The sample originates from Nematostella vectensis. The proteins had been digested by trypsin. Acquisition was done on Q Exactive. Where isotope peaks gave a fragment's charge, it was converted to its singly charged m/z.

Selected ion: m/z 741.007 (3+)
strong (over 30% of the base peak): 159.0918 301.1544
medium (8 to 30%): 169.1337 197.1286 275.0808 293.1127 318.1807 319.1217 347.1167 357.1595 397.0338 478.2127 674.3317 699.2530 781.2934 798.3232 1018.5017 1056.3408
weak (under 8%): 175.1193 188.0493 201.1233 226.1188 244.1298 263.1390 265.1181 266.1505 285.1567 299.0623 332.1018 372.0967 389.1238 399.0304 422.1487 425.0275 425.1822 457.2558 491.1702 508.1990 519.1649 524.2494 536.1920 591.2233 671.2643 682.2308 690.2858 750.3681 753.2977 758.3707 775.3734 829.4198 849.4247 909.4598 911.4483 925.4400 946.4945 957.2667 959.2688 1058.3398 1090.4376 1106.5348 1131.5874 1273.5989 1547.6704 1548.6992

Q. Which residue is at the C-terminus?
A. Leucine or isoleucine, L/I.

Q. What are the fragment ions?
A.
y2 +WL: 318.1807
y3 +C[Carbamidomethyl]: 478.2127
y5 +PV: 674.3317
y6 +T: 775.3734
y8 +DK: 1018.5017
y9 +L: 1131.5874
b2 +NC[Carbamidomethyl]: 275.0808
b3 +G: 332.1018
b4 +G: 389.1238
b5 +F: 536.1920
b6 +Y: 699.2530
b7 +V: 798.3232
b9 +YE: 1090.4376
b13: 1547.6704
b4-NH3: 372.0967
b5-NH3: 519.1649
b6-NH3: 682.2308
b7-NH3: 781.2934
a5: 508.1990
a6: 671.2643
int PV-CO: 169.1337
int PV: 197.1286
int DK: 244.1298
int YV: 263.1390
int YE-CO: 265.1181
int YE: 293.1127
int C[Carbamidomethyl]W-CO: 319.1217
int C[Carbamidomethyl]W: 347.1167
int PVC[Carbamidomethyl]: 357.1595
int C[Carbamidomethyl]GGF: 422.1487
int GGFY: 425.1822
immonium W: 159.0918

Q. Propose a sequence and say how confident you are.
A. NC[Carbamidomethyl]GGFYVYELDKTPVC[Carbamidomethyl]WL (confidence 99%)

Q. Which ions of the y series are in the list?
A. y2, y3, y5, y6, y8 and y9.

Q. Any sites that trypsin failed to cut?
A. 1 in total, after K12.

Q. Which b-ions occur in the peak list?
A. b2, b3, b4, b5, b6, b7, b9 and b13.